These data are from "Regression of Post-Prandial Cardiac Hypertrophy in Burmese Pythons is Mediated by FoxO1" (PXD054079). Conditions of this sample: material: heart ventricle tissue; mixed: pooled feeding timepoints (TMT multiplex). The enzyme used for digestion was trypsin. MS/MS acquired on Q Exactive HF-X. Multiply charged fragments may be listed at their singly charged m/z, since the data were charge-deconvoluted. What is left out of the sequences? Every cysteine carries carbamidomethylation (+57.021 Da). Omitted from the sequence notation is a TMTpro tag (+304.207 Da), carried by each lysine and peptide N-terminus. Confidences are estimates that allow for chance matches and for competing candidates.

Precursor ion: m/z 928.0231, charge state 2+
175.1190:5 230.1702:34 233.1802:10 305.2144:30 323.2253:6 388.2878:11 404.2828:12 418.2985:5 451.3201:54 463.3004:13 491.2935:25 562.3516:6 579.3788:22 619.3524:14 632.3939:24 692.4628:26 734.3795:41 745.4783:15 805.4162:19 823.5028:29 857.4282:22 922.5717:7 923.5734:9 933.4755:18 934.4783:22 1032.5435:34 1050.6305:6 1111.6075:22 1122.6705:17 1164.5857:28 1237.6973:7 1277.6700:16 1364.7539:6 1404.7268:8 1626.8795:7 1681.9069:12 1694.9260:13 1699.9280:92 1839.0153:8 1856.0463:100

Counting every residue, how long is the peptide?
10 residues.

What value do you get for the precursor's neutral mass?
Multiplying (m/z − 1.00728) by 2 gives a neutral mass of 1854.032 Da.

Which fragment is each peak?
y1 +K at 451.3201; y2 +Q at 579.3788; y3 +L at 692.4628; y4 +M at 823.5028; y5 +V at 922.5717; y6 +Q at 1050.6305; y9 +QDA at 1364.7539; b1 +W at 491.2935; b2 +Q at 619.3524; b3 +D at 734.3795; b4 +A at 805.4162; b5 +Q at 933.4755; b6 +V at 1032.5435; b9 +MLQ at 1404.7268; y2-NH3 at 562.3516; a1 at 463.3004; intact tag at 305.2144

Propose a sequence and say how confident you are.
#1 WQDAQVMLQK, probability 0.99

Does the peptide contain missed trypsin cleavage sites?
No, none.

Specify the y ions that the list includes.
y1, y2, y3, y4, y5, y6 and y9.

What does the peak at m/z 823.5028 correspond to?
The ion y4 accounts for m/z 823.5028: the last 4 residues (MLQK), charge 1+.

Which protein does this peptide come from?
Sorting nexin-2 (SNX2, A0A9F2N958), residues 417 to 426.